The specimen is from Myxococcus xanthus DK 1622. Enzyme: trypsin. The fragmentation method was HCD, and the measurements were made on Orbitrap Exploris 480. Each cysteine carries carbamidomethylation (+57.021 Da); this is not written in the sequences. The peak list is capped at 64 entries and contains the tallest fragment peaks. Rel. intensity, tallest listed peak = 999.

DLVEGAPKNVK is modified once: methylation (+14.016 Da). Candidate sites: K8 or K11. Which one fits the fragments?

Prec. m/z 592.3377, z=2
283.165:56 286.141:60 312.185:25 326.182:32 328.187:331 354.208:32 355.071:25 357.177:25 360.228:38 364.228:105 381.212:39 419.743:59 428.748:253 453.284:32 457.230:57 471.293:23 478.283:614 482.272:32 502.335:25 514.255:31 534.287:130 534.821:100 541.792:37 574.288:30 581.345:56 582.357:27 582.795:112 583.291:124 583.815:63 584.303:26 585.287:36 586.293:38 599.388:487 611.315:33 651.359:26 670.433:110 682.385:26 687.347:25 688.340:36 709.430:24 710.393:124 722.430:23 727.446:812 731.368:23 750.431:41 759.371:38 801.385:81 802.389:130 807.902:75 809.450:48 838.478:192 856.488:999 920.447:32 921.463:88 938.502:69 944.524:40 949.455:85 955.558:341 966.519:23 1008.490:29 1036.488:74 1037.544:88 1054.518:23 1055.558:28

The site that agrees with y3 at 360.228 and b9 at 938.502 is K8 and not K11. The site turns out to be K8: DLVEGAPK[Methyl]NVK.

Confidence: 0.90
Interpreted peaks: y8 = 856.488; y7 = 727.446; y9++ = 478.283; y5 = 599.388; y9 = 955.558; b3 = 328.187; y8++ = 428.748; y8-H2O = 838.478; y7++ = 364.228; y10++ = 534.821; b9-NH3 = 921.463; b9 = 938.502; VEG internal = 286.141; y8-H2O++ = 419.743; b4 = 457.230; y3 = 360.228; b6 = 585.287; PK[Methyl]NV internal = 453.284; b5 = 514.255; y5-NH3 = 582.357; VEGA internal = 357.177; y4 = 502.335